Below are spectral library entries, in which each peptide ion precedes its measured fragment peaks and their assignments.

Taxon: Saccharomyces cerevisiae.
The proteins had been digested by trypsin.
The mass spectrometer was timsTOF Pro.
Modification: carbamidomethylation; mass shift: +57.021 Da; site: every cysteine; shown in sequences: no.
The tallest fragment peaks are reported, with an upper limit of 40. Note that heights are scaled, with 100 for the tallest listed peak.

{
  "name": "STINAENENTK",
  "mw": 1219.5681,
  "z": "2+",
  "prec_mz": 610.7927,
  "mz": [256.165, 311.178, 321.122, 343.160, 345.153, 362.202, 428.211, 436.894, 450.224, 464.068, 470.112, 473.232, 484.681, 527.198, 529.074, 529.748, 553.757, 558.742, 563.761, 564.076, 576.217, 588.268, 593.769, 601.793, 602.251, 602.280, 605.285, 734.329, 761.357, 774.369, 797.407, 805.373, 806.369, 919.406, 1005.466, 1006.472, 1015.482, 1032.487, 1220.502, 1220.583],
  "intensity": [23, 25, 16, 16, 20, 17, 26, 22, 19, 20, 22, 16, 18, 16, 18, 19, 21, 19, 26, 16, 24, 16, 26, 59, 21, 52, 31, 32, 18, 64, 17, 49, 50, 89, 17, 19, 35, 63, 76, 100],
  "ann": ["", "", "", "", "", "y3", "int. INAE", "", "", "", "", "y4-18", "", "", "", "", "", "", "", "", "", "y5-17", "", "prec-18(2+)", "", "prec-17(2+)", "y5", "y6", "", "", "", "y7", "y7 13C", "y8", "", "", "", "y9", "", ""]
}
How sure: almost certain, 99%

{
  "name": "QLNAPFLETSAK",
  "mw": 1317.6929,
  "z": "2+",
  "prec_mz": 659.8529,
  "mz": [197.129, 214.155, 225.125, 242.149, 245.131, 271.141, 338.181, 339.158, 339.166, 356.193, 382.210, 406.229, 409.216, 410.202, 427.228, 487.254, 518.257, 535.269, 588.302, 601.282, 627.325, 631.340, 641.838, 648.354, 654.320, 657.325, 700.347, 766.416, 771.384, 795.430, 877.479, 892.477, 952.547, 963.511, 1077.558, 1088.520, 1189.630, 1300.688, 1318.640, 1318.702],
  "intensity": [5, 5, 4, 3, 3, 5, 9, 13, 33, 7, 3, 7, 8, 14, 11, 4, 4, 11, 4, 3, 3, 3, 9, 11, 4, 3, 4, 4, 3, 9, 7, 74, 12, 21, 19, 3, 3, 100, 5, 29],
  "ann": ["", "a2", "b2-17", "b2", "", "", "b3-18", "", "b3-17", "b3", "", "y4", "b4-18", "b4-17", "b4", "int. PFLE", "", "y5", "int. PFLET", "", "", "", "", "y6", "b6-17", "", "", "b7-18", "", "y7", "", "y8", "", "y9", "y10", "", "", "", "", "prec"]
}
How sure: almost certain, 99%

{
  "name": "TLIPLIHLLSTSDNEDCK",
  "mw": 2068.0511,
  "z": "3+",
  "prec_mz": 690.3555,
  "mz": [215.136, 307.143, 328.222, 329.218, 364.233, 461.283, 513.163, 546.368, 574.371, 665.253, 687.456, 688.456, 710.316, 750.332, 774.481, 774.898, 780.279, 822.894, 867.313, 968.356, 1055.388, 1055.405, 1168.475, 1723.820, 1741.838, 1854.926, 2069.054],
  "intensity": [5, 1, 6, 1, 1, 2, 1, 1, 4, 2, 2, 2, 1, 1, 1, 1, 2, 2, 2, 4, 3, 2, 2, 3, 100, 33, 11],
  "ann": ["b2", "y2", "b3", "", "int. LIH", "int. PLIH", "", "", "int. PLIHL", "y5", "int. PLIHLL", "", "", "", "", "", "y6", "y14(2+)", "y7", "y8", "y9", "", "y10", "y15-18", "y15", "y16", "prec"]
}
How sure: almost certain, 99%

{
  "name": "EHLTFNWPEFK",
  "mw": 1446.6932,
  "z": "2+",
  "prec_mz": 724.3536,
  "mz": [253.131, 259.111, 267.108, 363.185, 380.194, 445.220, 447.218, 462.508, 463.224, 481.250, 493.733, 499.250, 520.273, 554.737, 569.262, 611.307, 616.344, 629.297, 633.830, 651.798, 659.812, 689.343, 706.344, 707.329, 734.872, 748.422, 820.402, 852.503, 907.102, 925.435, 928.429, 1004.496, 1008.575, 1069.518, 1108.632, 1181.602, 1429.685, 1446.546, 1447.619, 1447.697],
  "intensity": [2, 1, 10, 3, 7, 2, 2, 2, 2, 3, 2, 2, 12, 2, 1, 2, 2, 2, 2, 2, 2, 2, 9, 4, 3, 2, 4, 2, 2, 2, 2, 2, 2, 5, 3, 7, 37, 5, 6, 100],
  "ann": ["", "", "b2", "", "b3", "", "", "", "b4-18", "b4", "", "", "y4", "", "b9-17(2+)", "", "", "", "", "", "", "y5-17", "y5", "", "", "", "y6", "", "", "", "b7", "", "", "", "", "y9", "", "", "", "prec"]
}
How sure: almost certain, 99%

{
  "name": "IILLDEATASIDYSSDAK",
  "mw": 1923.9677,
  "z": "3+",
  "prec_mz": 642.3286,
  "mz": [213.155, 310.176, 328.185, 340.257, 342.200, 413.276, 420.209, 423.237, 441.270, 455.284, 471.241, 482.256, 507.240, 512.231, 537.299, 542.282, 554.354, 595.343, 601.281, 634.372, 655.366, 670.301, 691.409, 697.407, 732.400, 764.428, 768.443, 785.331, 804.497, 845.483, 875.527, 898.409, 958.566, 976.585, 985.450, 1009.559, 1073.602, 1172.658, 1182.664, 1567.719],
  "intensity": [11, 20, 34, 12, 12, 14, 16, 11, 31, 9, 16, 38, 25, 10, 36, 12, 11, 32, 9, 24, 18, 60, 29, 23, 82, 12, 20, 100, 18, 56, 10, 28, 17, 10, 26, 12, 34, 44, 17, 9],
  "ann": ["", "", "", "b3", "int. LLD", "", "y4", "", "", "int. ILLD", "int. LLDE", "", "y5", "", "", "", "", "", "", "", "", "y6", "", "b6", "", "", "b7", "y7", "", "", "", "y8", "", "", "y9", "b10-18", "", "", "", "y15-18"]
}
How sure: almost certain, 99%